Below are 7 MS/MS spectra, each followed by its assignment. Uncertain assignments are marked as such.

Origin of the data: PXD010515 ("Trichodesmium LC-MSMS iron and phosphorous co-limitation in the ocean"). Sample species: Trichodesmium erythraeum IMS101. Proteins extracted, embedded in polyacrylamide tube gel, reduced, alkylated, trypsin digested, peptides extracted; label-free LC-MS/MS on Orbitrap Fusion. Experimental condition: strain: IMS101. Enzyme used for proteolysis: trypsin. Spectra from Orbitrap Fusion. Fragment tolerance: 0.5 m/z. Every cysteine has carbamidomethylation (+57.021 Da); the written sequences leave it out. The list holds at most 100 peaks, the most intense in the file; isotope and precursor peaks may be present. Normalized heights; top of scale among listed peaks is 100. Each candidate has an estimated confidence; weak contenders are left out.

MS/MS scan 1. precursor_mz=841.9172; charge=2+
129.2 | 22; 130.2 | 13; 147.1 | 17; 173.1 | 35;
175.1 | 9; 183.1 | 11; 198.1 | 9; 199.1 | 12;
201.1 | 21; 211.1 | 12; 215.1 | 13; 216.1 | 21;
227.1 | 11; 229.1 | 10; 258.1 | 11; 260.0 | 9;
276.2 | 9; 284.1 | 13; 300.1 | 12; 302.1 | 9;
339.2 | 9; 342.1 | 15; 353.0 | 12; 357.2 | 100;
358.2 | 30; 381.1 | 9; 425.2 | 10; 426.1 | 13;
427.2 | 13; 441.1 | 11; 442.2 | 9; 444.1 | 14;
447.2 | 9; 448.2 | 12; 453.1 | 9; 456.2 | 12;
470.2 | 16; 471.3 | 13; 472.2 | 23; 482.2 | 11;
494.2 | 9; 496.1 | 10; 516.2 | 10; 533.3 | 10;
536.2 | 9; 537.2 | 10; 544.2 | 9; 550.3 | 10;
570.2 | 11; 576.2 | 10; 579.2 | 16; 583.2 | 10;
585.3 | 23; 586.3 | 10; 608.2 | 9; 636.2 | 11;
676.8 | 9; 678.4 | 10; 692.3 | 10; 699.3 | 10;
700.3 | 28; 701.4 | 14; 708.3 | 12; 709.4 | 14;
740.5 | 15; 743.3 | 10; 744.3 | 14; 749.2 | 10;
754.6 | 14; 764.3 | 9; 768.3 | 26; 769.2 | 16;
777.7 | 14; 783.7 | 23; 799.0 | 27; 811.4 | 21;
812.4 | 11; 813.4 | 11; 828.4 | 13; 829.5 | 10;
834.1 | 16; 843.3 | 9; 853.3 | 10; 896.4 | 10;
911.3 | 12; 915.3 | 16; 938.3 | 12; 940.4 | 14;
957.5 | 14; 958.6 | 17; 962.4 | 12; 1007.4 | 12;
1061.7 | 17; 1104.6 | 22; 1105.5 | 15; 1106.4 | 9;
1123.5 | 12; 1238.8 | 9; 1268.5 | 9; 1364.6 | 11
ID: SLTNYFEQN[Deamidated]DIPLK (highly likely)
Calculated mass: 1681.8199 Da
Mass error: -0.0 ppm
Matched intensity: 35%
Cleavages seen: 11 of 13
Order taken from the database: S1-L2, N4-Y5
Matched peaks: y1 (147.1), y2 (260.0), y3 (357.2), y4 (470.2), y5 (585.3), y6 (700.3), y7 (828.4), y8 (957.5), y9 (1104.6), b2 (201.1), b3 (302.1), b5 (579.2), y3-H2O (339.2), y7-NH3 (811.4), y8-NH3 (940.4), y11-NH3 (1364.6), b2-H2O (183.1), b3-H2O (284.1), b6-H2O (708.3), a2 (173.1), y3 isotope (358.2), y5 isotope (586.3), y6 isotope (701.4), y7-NH3 isotope (812.4), y9 isotope (1105.5)

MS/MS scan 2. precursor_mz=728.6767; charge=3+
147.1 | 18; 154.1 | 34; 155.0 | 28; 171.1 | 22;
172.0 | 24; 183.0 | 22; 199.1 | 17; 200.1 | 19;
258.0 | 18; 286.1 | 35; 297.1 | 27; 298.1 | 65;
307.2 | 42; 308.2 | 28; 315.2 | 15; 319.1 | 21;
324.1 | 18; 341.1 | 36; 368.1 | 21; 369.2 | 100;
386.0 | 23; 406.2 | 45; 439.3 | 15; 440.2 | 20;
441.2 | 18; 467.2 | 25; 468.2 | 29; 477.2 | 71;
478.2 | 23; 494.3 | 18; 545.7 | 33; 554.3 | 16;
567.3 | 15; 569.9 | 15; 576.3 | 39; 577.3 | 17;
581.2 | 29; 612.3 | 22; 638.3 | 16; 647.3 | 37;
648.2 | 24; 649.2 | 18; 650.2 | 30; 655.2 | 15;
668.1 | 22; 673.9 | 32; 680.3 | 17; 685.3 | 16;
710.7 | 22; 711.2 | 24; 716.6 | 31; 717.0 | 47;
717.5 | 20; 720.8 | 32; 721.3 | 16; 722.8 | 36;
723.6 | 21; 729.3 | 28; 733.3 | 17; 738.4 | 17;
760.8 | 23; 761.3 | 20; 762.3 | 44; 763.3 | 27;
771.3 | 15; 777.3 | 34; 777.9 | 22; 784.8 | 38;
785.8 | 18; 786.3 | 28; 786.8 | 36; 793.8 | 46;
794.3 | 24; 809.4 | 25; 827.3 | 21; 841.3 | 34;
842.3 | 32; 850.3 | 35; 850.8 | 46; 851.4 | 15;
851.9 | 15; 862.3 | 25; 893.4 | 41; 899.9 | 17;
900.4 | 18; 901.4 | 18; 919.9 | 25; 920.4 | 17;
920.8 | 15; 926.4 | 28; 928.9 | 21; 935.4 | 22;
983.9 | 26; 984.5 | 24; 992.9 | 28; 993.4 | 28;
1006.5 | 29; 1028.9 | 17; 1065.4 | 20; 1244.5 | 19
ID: QADAVLSAALEAIMDAVASGDK + a calcium ion in place of two protons (+37.947 Da) (site open) (highly likely)
Matched peaks: y1 (147.1), y3 (319.1), y4 (406.2), y5 (477.2), y6 (576.3), y7 (647.3), y7(2+) (324.1), y8 (762.3), y9 (893.4), y10 (1006.5), y12 (1244.5), y16(2+) (793.8), y17(2+) (850.8), y18(2+) (900.4), y19(2+) (935.4), y20(2+) (992.9), b2 (200.1), b4 (386.0), b7 (685.3), b9 (827.3), b11(2+) (554.3), b2-NH3 (183.0), b3-H2O (297.1), b3-NH3 (298.1), b4-H2O (368.1), b5-H2O (467.2), b5-NH3 (468.2), b8-H2O (738.4), b9-H2O (809.4), precursor-H2O(3+) (722.8), y5 isotope (478.2), y6 isotope (577.3), y8 isotope (763.3)

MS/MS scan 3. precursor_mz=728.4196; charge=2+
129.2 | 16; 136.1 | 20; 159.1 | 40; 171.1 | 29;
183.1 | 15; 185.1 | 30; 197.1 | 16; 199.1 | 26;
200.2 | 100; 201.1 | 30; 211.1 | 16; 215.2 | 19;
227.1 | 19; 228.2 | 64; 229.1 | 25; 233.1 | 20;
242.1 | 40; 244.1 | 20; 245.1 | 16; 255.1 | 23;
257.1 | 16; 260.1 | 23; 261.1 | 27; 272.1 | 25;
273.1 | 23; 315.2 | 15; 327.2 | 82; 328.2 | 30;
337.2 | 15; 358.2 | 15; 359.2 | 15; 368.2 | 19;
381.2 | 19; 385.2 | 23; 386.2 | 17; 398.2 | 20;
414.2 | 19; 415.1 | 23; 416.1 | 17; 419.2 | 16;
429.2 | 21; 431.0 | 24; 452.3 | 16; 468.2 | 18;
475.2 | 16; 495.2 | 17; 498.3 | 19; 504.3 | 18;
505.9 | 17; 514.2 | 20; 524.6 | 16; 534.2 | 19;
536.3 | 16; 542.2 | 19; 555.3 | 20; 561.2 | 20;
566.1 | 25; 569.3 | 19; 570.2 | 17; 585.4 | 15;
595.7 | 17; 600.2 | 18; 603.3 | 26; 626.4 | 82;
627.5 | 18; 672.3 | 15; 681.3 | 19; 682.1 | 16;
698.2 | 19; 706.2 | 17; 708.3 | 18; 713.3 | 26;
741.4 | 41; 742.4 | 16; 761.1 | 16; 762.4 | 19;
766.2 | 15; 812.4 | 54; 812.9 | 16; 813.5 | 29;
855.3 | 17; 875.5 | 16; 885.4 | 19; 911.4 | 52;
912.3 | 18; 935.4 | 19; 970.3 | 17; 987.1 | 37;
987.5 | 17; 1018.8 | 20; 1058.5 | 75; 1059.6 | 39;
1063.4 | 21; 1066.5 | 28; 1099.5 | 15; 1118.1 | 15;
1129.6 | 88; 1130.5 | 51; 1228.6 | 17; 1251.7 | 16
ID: NLVAFVAN[Deamidated]GAILPR (almost certain)
Calculated mass: 1454.8245 Da
Mass error: +0.1 ppm
Matched intensity: 39%
Cleavages seen: 11 of 13
Order taken from the database: N1-L2, P13-R14
Matched peaks: y2 (272.1), y3 (385.2), y4 (498.3), y5 (569.3), y6 (626.4), y7 (741.4), y8 (812.4), y9 (911.4), y10 (1058.5), y11 (1129.6), y12 (1228.6), b2 (228.2), b3 (327.2), b4 (398.2), y2-NH3 (255.1), y3-NH3 (368.2), b2-NH3 (211.1), b4-NH3 (381.2), a2 (200.2), y6 isotope (627.5), y7 isotope (742.4), y9 isotope (912.3), y10 isotope (1059.6), y11 isotope (1130.5)

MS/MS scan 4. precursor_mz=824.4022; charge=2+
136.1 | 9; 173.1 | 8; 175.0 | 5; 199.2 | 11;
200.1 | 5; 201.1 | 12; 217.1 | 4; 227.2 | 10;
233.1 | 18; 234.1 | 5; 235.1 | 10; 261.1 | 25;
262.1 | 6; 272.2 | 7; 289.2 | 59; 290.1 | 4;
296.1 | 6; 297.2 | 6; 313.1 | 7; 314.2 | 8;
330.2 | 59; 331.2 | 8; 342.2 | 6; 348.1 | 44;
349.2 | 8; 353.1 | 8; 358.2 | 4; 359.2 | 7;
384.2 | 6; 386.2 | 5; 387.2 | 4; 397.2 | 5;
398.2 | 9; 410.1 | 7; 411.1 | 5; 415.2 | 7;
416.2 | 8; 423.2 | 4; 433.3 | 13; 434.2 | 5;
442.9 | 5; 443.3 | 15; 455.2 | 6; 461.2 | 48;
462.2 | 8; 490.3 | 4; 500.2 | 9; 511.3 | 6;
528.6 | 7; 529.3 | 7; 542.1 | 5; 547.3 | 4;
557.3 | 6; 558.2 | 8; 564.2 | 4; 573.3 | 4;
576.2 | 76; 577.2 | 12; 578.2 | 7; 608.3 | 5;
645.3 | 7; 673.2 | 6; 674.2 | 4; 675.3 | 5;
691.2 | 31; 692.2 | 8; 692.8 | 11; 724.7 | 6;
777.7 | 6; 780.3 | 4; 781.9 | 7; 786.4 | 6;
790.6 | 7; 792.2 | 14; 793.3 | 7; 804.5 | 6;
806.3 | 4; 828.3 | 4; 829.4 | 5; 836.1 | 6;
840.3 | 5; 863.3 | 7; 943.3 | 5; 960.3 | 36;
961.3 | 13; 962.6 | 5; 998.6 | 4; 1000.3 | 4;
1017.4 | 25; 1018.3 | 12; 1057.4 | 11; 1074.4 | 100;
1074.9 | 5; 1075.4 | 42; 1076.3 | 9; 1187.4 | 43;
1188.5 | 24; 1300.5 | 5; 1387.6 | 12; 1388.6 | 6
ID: IFSLLGGPATN[Deamidated]DGDNR (more likely than not); alternatively IFSLLGGPATNDGDN[Deamidated]R (less likely)
The site of the modification is ambiguous.
Matched peaks (first sequence): y1 (175.0), y2 (289.2), y5 (576.2), y6 (691.2), y7 (792.2), y8 (863.3), y9 (960.3), y10 (1017.4), y11 (1074.4), y12 (1187.4), y13 (1300.5), y14 (1387.6), b2 (261.1), b3 (348.1), y2-NH3 (272.2), y3-H2O (386.2), y5-H2O (558.2), y6-H2O (673.2), y9-NH3 (943.3), y10-NH3 (1000.3), y10-H2O(2+) (500.2), y11-NH3 (1057.4), b3-H2O (330.2), b4-H2O (443.3), a2 (233.1), a4 (433.3), y4 or b4 (461.2), y5 isotope (577.2), y6 isotope (692.2), y7 isotope (793.3), y9 isotope (961.3), y10 isotope (1018.3), y12 isotope (1188.5), y14 isotope (1388.6)

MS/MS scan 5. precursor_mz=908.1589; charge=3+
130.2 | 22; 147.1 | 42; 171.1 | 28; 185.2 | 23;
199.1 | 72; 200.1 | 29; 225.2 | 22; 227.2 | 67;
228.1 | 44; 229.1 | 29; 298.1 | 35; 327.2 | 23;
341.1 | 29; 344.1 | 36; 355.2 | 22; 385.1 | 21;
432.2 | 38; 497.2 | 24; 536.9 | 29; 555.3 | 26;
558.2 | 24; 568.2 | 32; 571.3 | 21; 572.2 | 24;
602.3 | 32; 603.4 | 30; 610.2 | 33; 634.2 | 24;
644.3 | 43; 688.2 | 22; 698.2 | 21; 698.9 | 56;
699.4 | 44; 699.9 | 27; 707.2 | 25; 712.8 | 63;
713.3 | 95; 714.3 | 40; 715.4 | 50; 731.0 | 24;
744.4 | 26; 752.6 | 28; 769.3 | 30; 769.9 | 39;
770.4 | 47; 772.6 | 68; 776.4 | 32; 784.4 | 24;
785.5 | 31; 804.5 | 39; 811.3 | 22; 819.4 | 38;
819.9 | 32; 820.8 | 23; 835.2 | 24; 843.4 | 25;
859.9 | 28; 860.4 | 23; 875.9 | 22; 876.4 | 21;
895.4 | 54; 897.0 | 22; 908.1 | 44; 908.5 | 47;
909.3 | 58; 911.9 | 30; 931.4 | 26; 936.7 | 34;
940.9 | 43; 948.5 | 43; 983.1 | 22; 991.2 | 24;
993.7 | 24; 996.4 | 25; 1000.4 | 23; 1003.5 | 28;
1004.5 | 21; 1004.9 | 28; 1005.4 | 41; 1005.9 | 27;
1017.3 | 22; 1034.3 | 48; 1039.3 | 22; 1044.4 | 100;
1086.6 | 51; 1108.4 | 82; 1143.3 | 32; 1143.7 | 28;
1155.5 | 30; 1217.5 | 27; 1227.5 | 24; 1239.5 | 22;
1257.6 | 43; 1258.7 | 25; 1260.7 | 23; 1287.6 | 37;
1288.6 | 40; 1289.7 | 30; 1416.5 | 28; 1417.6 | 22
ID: RAGLSSFGIGGVNAHIVLEEPLEEVK picked at isotope +1 (highly likely)
Calculated mass: 2720.4497 Da
Matched intensity: 16%
Cleavages seen: 11 of 25
Order taken from the database: R1-S6, F7-G8, I9-G11, V12-A14, P21-V25
Matched peaks: y1 (147.1), y7 (843.4), y15(2+) (859.9), b6 (572.2), b8 (776.4), b11 (1003.5), b14 (1287.6), b14(2+) (644.3), b15(2+) (713.3), b16(2+) (769.9), b17(2+) (819.4), b18(2+) (875.9), b20(2+) (1004.9), b25(2+) (1288.6), b6-NH3 (555.3)

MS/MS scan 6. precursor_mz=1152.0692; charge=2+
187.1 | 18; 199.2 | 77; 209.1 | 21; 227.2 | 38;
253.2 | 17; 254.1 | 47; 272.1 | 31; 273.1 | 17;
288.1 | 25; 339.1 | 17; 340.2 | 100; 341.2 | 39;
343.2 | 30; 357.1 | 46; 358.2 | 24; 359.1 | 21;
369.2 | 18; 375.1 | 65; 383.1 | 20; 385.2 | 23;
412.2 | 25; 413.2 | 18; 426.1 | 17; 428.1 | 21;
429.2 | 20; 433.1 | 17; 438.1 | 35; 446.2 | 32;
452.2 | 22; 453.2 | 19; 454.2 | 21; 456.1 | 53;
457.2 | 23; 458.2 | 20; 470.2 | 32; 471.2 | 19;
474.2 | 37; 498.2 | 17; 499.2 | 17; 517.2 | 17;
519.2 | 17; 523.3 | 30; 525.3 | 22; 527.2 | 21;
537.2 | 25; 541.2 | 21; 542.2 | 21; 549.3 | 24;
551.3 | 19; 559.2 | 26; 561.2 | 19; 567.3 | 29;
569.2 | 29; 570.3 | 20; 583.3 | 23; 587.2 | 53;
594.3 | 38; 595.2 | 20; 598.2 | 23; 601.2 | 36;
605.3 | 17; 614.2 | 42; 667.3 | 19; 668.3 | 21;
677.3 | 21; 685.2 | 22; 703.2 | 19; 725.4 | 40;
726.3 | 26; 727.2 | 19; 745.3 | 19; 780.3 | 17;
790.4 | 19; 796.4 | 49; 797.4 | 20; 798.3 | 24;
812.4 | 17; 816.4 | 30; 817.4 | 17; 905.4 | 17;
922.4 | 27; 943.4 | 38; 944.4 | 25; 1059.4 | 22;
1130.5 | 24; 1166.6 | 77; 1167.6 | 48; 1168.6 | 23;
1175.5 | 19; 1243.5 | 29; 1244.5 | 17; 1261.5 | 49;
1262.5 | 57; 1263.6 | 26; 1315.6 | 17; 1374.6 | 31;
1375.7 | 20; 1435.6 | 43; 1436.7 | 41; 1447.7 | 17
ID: LISDGDVSAAISCAFAGTNIHAL (almost certain)
Calculated mass: 2302.1263 Da
Mass error: -1.1 ppm
Matched intensity: 25%
Cleavages seen: 12 of 22
Order taken from the database: S3-D4, G5-D6, V7-A10, S12-A14, H21-L23
Matched peaks: y3 (340.2), y4 (453.2), y5 (567.3), y6 (668.3), y7 (725.4), y8 (796.4), y9 (943.4), y12 (1261.5), y13 (1374.6), b2 (227.2), b4 (429.2), b6 (601.2), y5-H2O (549.3), y12-H2O (1243.5), b2-H2O (209.1), b6-H2O (583.3), a2 (199.2), y8 isotope (797.4), y9 isotope (944.4), y13 isotope (1375.7)

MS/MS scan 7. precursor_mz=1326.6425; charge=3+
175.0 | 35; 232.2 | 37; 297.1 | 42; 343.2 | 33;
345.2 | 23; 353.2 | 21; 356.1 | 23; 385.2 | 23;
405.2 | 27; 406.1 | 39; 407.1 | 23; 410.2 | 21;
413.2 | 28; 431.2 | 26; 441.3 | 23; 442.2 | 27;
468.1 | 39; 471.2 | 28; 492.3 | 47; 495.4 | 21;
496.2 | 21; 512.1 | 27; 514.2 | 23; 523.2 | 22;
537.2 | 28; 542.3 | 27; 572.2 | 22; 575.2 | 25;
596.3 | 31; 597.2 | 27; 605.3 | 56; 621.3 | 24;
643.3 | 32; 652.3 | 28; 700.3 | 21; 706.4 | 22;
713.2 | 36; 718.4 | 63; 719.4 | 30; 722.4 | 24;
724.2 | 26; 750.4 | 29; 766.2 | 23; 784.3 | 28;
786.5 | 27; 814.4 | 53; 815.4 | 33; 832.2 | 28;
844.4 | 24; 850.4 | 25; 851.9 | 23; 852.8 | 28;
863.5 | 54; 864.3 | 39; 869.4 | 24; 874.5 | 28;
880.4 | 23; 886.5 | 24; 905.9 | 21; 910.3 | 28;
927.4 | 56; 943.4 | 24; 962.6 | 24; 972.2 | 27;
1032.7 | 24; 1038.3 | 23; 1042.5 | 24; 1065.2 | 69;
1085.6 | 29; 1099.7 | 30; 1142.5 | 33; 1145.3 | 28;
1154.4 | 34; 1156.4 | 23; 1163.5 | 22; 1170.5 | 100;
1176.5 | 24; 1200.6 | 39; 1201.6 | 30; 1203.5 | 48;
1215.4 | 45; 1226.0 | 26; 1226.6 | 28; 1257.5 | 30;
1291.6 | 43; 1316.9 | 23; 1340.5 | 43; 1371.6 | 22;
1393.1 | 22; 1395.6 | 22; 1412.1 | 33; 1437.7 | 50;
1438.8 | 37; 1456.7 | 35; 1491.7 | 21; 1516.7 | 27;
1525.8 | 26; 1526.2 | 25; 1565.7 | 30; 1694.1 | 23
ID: IPAQM[Oxidation]EQILDSQNSQIEDFAHQFNNTQDLIFIGR picked at isotope +1 (highly likely)
Calculated mass: 3975.9061 Da
Matched intensity: 25%
Cleavages seen: 16 of 33
Order taken from the database: I1-Q4, M5-Q7, L9-D10, S11-S14, Q15-I16, E17-A20, F23-N24, N25-D28
Matched peaks: y1 (175.0), y2 (232.2), y3 (345.2), y4 (492.3), y5 (605.3), y6 (718.4), y10 (1176.5), y12 (1437.7), y13 (1565.7), y14(2+) (851.9), y18(3+) (722.4), y20(2+) (1203.5), y24(2+) (1412.1), y26(2+) (1525.8), b4 (410.2), b7 (814.4), b8 (927.4), b17-H2O(2+) (962.6), y6 isotope (719.4), b7 isotope (815.4), y12 isotope (1438.8)